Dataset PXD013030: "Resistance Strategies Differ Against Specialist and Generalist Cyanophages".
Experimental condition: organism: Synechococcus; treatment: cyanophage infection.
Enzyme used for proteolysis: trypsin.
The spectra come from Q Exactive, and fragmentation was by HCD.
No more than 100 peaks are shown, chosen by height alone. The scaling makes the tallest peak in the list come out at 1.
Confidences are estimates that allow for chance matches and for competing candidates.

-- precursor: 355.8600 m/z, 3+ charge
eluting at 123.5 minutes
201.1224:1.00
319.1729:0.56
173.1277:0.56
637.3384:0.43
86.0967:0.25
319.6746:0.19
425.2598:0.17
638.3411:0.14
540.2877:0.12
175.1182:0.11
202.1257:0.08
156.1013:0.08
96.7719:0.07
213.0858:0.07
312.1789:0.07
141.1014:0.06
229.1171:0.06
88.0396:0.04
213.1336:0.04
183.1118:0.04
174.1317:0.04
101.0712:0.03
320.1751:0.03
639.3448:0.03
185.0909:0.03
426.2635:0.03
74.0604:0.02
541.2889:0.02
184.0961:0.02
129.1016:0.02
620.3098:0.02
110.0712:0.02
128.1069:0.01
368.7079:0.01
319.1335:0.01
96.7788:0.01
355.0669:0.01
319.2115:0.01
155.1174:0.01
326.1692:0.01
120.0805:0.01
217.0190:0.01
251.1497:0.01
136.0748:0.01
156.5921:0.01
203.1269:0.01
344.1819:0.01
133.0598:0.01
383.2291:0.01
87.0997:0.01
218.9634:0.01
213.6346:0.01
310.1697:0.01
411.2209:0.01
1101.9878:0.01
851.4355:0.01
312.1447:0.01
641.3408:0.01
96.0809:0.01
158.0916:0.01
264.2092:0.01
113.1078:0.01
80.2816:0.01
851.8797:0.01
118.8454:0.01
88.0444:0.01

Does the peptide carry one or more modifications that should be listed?
No reportable modification.

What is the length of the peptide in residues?
Its length is 9 residues.

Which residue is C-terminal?
R, arginine.

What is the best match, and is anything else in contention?
DITVPDIHR
Match confidence: firm, 99%

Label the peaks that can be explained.
mz,ion
74.0604,imm T
86.0967,imm L/I
87.0997,imm L/I M+1
88.0396,a(1)
110.0712,imm H
156.5921,y(2)++
158.0916,y(1)-NH3
175.1182,y(1)
185.0909,int PD-CO
201.1224,a(2)
202.1257,a(2) M+1
203.1269,a(2) M+2
213.0858,int PD
213.1336,y(3)++
213.6346,y(3)++ M+1
229.1171,b(2)
251.1497,int IH
310.1697,y(5)-H2O++
312.1789,y(2)
319.1729,y(5)++
319.6746,y(5)++ M+1
320.1751,y(5)++ M+2
326.1692,int PDI
368.7079,y(6)++
411.2209,b(4)-H2O
425.2598,y(3)
426.2635,y(3) M+1
540.2877,y(4)
541.2889,y(4) M+1
620.3098,y(5)-NH3
637.3384,y(5)
638.3411,y(5) M+1
639.3448,y(5) M+2